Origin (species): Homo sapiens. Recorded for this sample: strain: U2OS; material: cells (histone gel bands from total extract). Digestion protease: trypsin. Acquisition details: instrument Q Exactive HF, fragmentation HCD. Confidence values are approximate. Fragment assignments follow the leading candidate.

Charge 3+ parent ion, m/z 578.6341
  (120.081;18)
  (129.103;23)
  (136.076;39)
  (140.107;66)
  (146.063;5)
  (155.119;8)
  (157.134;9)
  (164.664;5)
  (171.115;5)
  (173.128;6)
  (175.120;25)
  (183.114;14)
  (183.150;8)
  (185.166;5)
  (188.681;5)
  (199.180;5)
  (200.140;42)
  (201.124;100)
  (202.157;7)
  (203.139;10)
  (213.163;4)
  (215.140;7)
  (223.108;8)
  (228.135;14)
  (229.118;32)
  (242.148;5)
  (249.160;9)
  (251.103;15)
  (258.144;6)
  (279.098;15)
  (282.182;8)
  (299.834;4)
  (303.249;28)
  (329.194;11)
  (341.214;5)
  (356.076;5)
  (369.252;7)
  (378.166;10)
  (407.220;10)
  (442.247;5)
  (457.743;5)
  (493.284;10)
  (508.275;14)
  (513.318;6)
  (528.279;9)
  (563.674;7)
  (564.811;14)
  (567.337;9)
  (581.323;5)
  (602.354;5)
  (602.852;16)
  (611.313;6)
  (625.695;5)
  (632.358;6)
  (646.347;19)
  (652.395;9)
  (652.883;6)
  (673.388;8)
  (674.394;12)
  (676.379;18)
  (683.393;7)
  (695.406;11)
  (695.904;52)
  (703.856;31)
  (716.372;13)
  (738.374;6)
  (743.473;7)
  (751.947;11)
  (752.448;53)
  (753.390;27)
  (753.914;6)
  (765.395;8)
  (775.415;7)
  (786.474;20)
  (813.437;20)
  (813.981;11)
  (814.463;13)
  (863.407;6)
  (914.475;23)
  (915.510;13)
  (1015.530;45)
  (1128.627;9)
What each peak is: 136.076 [imm Y], 175.120 [y1], 201.124 [a2], 229.118 [b2], 329.194 [y3], 378.166 [int(VDY)], 407.220 [y6++], 457.743 [y7++], 508.275 [y8++], 513.318 [y4], 564.811 [y9++], 646.347 [y10++], 676.379 [y5], 703.856 [y11++], 753.390 [y12++], 813.437 [y6], 914.475 [y7], 1015.530 [y8], 1128.627 [y9]
ID: DLVDYITTHYK[+56.0262]GPR
Confidence in the match: 0.90
Elemental formula: C79H120N20O24
Calculated monoisotopic mass: 1732.8784 Da
Share of listed intensity explained: 38%
Backbone bonds with an ion: 11 of 13
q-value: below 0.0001
Protein: Mitochondrial-processing peptidase subunit beta (PMPCB, O75439)
Organism: Homo sapiens
Neutral mass: 1732.880 Da
Order taken from the database: D1-L2, G12-P13